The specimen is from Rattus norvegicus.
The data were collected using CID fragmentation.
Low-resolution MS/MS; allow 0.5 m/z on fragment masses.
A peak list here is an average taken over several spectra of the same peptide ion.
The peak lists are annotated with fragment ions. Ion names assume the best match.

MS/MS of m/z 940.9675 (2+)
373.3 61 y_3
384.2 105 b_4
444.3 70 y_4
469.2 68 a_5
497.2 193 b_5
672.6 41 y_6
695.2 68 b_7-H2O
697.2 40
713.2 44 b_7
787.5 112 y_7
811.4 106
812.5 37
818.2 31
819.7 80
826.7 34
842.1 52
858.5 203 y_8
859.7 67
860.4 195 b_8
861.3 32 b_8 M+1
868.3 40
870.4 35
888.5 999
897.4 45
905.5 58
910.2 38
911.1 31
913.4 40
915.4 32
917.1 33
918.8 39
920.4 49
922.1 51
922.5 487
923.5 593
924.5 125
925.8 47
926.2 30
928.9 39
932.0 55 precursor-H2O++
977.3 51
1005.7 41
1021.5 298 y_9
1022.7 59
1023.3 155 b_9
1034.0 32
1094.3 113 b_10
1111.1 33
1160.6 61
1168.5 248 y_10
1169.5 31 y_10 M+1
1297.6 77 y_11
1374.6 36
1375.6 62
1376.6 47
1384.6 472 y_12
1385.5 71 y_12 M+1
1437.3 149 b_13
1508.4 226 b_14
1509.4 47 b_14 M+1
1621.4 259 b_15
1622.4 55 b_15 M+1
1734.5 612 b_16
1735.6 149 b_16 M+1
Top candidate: Q[-17.0265]SQGISEFYADDIALLK [99%]
Mods: cyclisation to pyroglutamate on Q1
Formula: C85H129N19O29
Backbone bonds with an ion: 12 of 16